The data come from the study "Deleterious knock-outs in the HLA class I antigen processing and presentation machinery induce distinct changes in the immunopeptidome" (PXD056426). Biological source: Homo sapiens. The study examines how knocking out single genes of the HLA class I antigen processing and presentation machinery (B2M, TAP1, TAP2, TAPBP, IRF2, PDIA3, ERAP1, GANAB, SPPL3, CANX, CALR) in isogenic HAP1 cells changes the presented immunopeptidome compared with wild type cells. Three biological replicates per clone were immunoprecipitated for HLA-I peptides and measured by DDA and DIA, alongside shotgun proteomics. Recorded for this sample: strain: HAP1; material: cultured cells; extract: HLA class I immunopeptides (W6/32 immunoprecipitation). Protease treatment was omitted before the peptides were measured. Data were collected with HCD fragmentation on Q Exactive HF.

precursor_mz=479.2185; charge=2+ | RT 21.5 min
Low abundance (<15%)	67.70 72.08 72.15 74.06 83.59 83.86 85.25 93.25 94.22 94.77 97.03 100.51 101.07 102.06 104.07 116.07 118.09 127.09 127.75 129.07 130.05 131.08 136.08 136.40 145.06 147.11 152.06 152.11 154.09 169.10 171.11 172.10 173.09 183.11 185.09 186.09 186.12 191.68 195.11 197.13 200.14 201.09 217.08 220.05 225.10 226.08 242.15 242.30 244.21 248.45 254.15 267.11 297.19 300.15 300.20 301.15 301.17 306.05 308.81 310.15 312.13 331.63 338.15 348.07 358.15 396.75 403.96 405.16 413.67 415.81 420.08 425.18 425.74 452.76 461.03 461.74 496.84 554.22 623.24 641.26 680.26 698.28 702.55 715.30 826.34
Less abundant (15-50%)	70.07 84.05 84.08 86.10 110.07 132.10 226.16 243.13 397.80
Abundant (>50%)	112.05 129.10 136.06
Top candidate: AEHSESGQL, 0.99
Modifications: none
Elemental formula: C38H60N12O17
Calculated mass: 956.4199 Da
Error: +2.6 ppm
Bonds covered: 7 of 8
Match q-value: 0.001
From protein: T-complex protein 1 subunit zeta (CCT6A, P40227)
Precursor neutral mass: 956.422 Da
Labelled peaks: 84.05 is imm E-H2O, 86.10 is imm L/I, 101.07 is imm Q, 102.06 is imm E, 110.07 is imm H, 132.10 is y1, 173.09 is a2, 201.09 is b2, 242.15 is y2-H2O, 243.13 is y2-NH3, 300.15 is y3-NH3, 310.15 is a3, 312.13 is b6-H2O++, 338.15 is b3, 405.16 is b8-NH3++, 413.67 is b8++, 425.18 is b4, 554.22 is b5, 623.24 is b6-H2O, 641.26 is b6, 680.26 is b7-H2O, 698.28 is b7, 826.34 is b8